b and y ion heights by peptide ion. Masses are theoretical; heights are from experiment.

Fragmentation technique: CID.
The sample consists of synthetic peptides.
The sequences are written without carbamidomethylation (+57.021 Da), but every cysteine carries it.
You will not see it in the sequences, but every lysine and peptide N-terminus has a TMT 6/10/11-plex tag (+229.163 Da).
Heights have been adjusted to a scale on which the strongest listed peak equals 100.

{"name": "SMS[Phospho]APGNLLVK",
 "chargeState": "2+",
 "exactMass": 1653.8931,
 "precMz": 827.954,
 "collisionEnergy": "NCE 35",
 "peak_mz": [317.202, 376.276, 448.243, 475.344, 485.318, 588.428, 615.241, 686.278, 701.512, 783.331, 815.555, 840.352, 872.577, 954.395, 969.629, 1040.667, 1067.479, 1180.563, 1207.665, 1279.632, 1338.705],
 "h": [9, 38, 15, 18, 4, 81, 2, 5, 14, 7, 5, 1, 8, 5, 100, 66, 6, 8, 4, 16, 2],
 "assignment": ["b1", "y1", "b2", "y2", "y7 2+", "y3", "b3", "b4", "y4", "b5", "y5", "b6", "y6", "b7", "y7", "y8", "b8", "b9", "y9", "b10", "y10"]}

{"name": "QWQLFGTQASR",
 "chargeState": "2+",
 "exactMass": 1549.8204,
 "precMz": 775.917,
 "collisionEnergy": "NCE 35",
 "peak_mz": [262.151, 333.188, 358.229, 383.696, 461.247, 544.308, 562.294, 619.316, 672.367, 785.451, 879.468, 932.519, 989.541, 1007.527, 1090.588, 1193.606, 1218.647, 1289.684, 1376.716],
 "h": [2, 3, 59, 1, 5, 35, 9, 44, 82, 55, 51, 55, 25, 55, 15, 100, 13, 11, 19],
 "assignment": ["y2", "y3", "b1", "y7 2+", "y4", "b2", "y5", "y6", "b3", "b4", "y8", "b5", "b6", "y9", "b7", "y10", "b8", "b9", "b10"]}

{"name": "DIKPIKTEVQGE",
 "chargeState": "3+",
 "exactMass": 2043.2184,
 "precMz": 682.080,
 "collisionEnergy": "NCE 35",
 "peak_mz": [333.140, 345.197, 408.273, 458.281, 513.342, 615.351, 662.299, 691.971, 742.494, 793.980, 807.016, 815.539, 850.522, 856.550, 920.579, 949.090, 1019.557, 1025.676, 1229.694],
 "h": [4, 46, 58, 12, 19, 12, 8, 23, 12, 35, 96, 15, 100, 77, 19, 8, 15, 8, 42],
 "assignment": ["y3", "b1", "b3 2+", "b2", "b5 2+", "y9 2+", "y6", "b6 2+", "b7 2+", "y10 2+", "b8 2+", "b3", "y11 2+", "b9 2+", "b10 2+", "b11 2+", "y7", "b5", "y9"]}

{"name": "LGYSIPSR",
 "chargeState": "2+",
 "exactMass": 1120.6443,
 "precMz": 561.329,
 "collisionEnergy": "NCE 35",
 "peak_mz": [175.119, 262.151, 343.254, 359.204, 400.276, 472.288, 563.339, 650.371, 722.383, 763.455, 779.405, 860.508, 947.540],
 "h": [23, 3, 37, 26, 15, 9, 3, 52, 13, 100, 83, 2, 36],
 "assignment": ["y1", "y2", "b1", "y3", "b2", "y4", "b3", "b4", "y6", "b5", "y7", "b6", "b7"]}

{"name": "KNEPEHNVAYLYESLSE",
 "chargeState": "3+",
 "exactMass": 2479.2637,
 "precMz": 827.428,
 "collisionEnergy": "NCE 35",
 "peak_mz": [415.760, 528.808, 564.251, 597.338, 654.359, 701.471, 703.893, 727.314, 739.412, 877.486, 959.017, 1003.462, 1023.538, 1067.054, 1123.597],
 "h": [6, 3, 3, 6, 12, 3, 22, 9, 56, 100, 50, 3, 63, 25, 12],
 "assignment": ["b3 2+", "b5 2+", "y5", "b6 2+", "b7 2+", "b2", "b8 2+", "y6", "b9 2+", "b11 2+", "b12 2+", "y8", "b13 2+", "b14 2+", "b15 2+"]}

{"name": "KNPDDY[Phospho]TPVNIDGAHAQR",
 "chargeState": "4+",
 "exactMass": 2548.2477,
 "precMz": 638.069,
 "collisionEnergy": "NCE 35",
 "peak_mz": [256.140, 291.659, 294.218, 303.178, 320.170, 351.239, 360.856, 374.215, 377.683, 399.766, 426.890, 434.225, 457.279, 491.247, 507.900, 511.274, 514.792, 540.781, 546.242, 582.311, 584.584, 587.428, 589.307, 616.935, 654.950, 686.831, 701.471, 726.021, 735.358, 749.700, 754.359, 761.346, 784.892, 792.386, 798.524, 818.859, 841.913, 867.443, 876.373, 898.455, 913.551, 924.899, 955.969, 981.486, 984.479, 1019.998, 1028.578, 1177.607, 1372.655],
 "h": [9, 2, 2, 6, 21, 13, 1, 15, 8, 2, 2, 6, 20, 24, 2, 21, 36, 2, 1, 7, 5, 6, 14, 12, 2, 100, 6, 4, 6, 7, 51, 6, 73, 16, 10, 4, 63, 12, 4, 4, 2, 4, 29, 14, 2, 4, 2, 1, 1],
 "assignment": ["y4 2+", "y5 2+", "b1 2+", "y2", "y6 2+", "b2 2+", "y10 3+", "y3", "y7 2+", "b3 2+", "y12 3+", "y8 2+", "b4 2+", "y9 2+", "y13 3+", "y4", "b5 2+", "y10 2+", "y14 3+", "y5", "y15 3+", "b1", "y11 2+", "y16 3+", "y17 3+", "b7 2+", "b2", "b15 3+", "b8 2+", "b16 3+", "y7", "y13 2+", "b9 2+", "b17 3+", "b3", "y14 2+", "b10 2+", "y8", "y15 2+", "b11 2+", "b4", "y16 2+", "b12 2+", "y9", "b13 2+", "b14 2+", "b5", "y11", "b7"]}

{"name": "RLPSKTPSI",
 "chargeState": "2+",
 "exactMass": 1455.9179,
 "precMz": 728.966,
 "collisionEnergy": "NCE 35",
 "peak_mz": [316.187, 386.271, 417.234, 479.792, 499.355, 520.853, 536.334, 571.377, 596.408, 619.903, 663.419, 683.440, 774.492, 861.524, 958.577, 1040.698, 1071.661, 1141.746],
 "h": [10, 43, 4, 1, 15, 27, 2, 63, 1, 11, 100, 7, 6, 7, 71, 9, 55, 18],
 "assignment": ["y3", "b1", "y4", "y7 2+", "b2", "b5 2+", "y8 2+", "b6 2+", "b3", "b7 2+", "b8 2+", "b4", "y5", "y6", "y7", "b5", "y8", "b6"]}